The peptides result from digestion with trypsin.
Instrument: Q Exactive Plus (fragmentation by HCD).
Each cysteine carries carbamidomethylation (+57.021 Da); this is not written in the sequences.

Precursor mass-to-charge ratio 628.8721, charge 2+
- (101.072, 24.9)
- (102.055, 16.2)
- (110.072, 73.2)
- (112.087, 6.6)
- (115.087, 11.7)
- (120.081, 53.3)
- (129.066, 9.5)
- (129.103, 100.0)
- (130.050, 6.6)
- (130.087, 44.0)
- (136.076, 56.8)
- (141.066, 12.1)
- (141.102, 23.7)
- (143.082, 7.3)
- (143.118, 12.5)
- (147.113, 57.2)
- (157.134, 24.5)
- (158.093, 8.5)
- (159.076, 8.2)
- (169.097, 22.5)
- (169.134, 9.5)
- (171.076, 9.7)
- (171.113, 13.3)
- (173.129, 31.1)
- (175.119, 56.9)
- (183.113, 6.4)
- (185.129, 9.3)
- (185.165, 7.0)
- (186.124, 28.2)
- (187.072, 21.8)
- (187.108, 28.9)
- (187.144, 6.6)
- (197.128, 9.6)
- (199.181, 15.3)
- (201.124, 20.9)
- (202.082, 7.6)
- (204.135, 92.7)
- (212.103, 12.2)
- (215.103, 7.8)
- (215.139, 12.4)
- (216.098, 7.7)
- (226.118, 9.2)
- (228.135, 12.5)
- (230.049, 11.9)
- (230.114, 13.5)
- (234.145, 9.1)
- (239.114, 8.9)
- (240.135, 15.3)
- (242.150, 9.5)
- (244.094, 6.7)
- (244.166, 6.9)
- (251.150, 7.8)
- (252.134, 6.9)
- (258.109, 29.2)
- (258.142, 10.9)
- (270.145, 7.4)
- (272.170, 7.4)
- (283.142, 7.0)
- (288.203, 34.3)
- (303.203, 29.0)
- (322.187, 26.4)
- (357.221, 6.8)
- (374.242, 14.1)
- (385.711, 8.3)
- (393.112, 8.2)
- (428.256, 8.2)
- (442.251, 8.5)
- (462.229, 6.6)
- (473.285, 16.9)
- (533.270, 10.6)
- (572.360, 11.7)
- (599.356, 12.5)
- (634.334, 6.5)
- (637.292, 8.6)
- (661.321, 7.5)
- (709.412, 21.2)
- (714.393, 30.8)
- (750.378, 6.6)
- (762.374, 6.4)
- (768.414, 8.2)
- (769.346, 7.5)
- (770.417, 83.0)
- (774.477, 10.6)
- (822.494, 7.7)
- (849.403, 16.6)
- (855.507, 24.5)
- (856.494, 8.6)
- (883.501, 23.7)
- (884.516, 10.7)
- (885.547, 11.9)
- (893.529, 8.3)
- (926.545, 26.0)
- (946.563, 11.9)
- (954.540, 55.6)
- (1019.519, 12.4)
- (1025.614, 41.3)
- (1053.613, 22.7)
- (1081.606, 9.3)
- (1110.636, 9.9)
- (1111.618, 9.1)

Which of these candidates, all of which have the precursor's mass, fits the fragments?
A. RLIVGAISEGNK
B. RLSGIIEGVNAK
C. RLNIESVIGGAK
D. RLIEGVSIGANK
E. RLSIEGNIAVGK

Which one? E, RLSIEGNIAVGK. Counting the matched b and y ions gives 2 for A, 3 for B, 2 for C, 2 for D and 13 for E.

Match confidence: almost certain
Labelled peaks:
102.055  immonium E
112.087  immonium R-NH3
129.103  y1-H2O
130.087  y1-NH3
147.113  y1
186.124  y2-H2O
187.108  y2-NH3
204.135  y2
228.135  int AVG
303.203  y3
357.221  b3
374.242  y4
385.711  b7 2+
442.251  b8 2+
599.356  b5
770.417  b7
855.507  a8
883.501  b8
926.545  a9
954.540  b9
1025.614  a10
1053.613  b10
1110.636  b11